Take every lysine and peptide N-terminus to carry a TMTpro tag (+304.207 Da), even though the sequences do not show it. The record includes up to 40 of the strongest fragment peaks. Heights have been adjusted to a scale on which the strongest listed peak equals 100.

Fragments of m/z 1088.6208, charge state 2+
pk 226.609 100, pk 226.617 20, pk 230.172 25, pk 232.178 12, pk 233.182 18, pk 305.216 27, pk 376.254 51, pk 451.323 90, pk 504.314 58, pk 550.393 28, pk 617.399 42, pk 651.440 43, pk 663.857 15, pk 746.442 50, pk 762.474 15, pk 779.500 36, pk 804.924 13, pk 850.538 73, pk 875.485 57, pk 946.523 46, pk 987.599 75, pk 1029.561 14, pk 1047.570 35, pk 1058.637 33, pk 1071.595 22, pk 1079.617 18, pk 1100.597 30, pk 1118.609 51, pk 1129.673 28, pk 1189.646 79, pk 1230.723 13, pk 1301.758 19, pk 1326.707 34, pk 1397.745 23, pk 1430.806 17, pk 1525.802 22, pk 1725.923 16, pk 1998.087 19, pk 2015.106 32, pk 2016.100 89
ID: AQLEEATAAHAQTVK
Posterior probability: 99%
PTMs: only the fixed ones
Monoisotopic mass: 2175.2145 Da
Error: +5.8 ppm
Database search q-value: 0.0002
From protein: Rootletin (Crocc, Q8CJ40)
Residues: 1123-1137
Organism: Mus musculus
Ion assignments: 451.323 = y1, 550.393 = y2, 651.440 = y3, 779.500 = y4, 850.538 = y5, 987.599 = y6, 1058.637 = y7, 1129.673 = y8, 1230.723 = y9, 1301.758 = y10, 1430.806 = y11, 376.254 = b1, 504.314 = b2, 617.399 = b3, 746.442 = b4, 875.485 = b5, 946.523 = b6, 1047.570 = b7, 1118.609 = b8, 1189.646 = b9, 1326.707 = b10, 663.857 = b10²⁺, 1397.745 = b11, 1525.802 = b12, 1725.923 = b14, 762.474 = y4-NH3, 1029.561 = b7-H2O, 1100.597 = b8-H2O, 804.924 = b13-H2O²⁺, 1079.617 = prec-H2O²⁺, 305.216 = intact tag

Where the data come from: Material from Mus musculus was analysed. The sample: run type: fraction series; material: neocortex; fraction: basic pH fraction 64. Digestion protease: trypsin. For these measurements the instrument was Orbitrap Exploris 480 and fragmentation was done by HCD.